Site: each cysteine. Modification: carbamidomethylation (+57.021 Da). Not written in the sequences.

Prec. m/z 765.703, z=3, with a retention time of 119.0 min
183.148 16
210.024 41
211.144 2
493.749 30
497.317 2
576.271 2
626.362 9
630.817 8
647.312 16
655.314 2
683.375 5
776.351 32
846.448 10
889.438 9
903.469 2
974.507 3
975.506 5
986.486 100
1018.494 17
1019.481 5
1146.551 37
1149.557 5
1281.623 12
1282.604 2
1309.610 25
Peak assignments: y9 986.49 | b10 1146.55 | y7 776.35 | y9(2+) 493.75 | b11 1309.61 | b9 1018.49 | internal-PI-CO 183.15 | y6 647.31 | a11 1281.62 | b7 846.45 | y8 889.44 | b5 626.36 | b6 683.38 | y10 1149.56 | y5 576.27 | b11(2+) 655.31 | internal-PI 211.14 | b4 497.32 | b8 903.47
Candidate sequences: {"RLQVEGYGDQYPIEANASER": 0.85, "RIQVEGYGDQYPIEANASER": 0.10}
Modifications: none | Formula: C98H151N29O35 | Calculated mass: 2294.0927 Da | Protein match: OmpA family protein (PP_4198, Q88FA0) | Order not shown by the fragments: R1-V4, N16-R20

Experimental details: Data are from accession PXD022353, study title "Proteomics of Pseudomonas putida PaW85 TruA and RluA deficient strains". The sample originates from Pseudomonas putida KT2440. The study asks how loss of the tRNA pseudouridine synthases TruA or RluA changes the proteome of Pseudomonas putida, in relation to an elevated mutation frequency. Wild-type, truA deletion and rluA deletion strains were grown in three independent cultures each to mid-log phase and compared by label-free whole-cell proteomics. Recorded for this sample: strain: PaW85 (KT2440 isogenic); material: whole cells; genotype: rluA deletion; medium: M9 glucose + casamino acids; time: mid-log phase. Digestion: trypsin. Instrument | LTQ Orbitrap XL.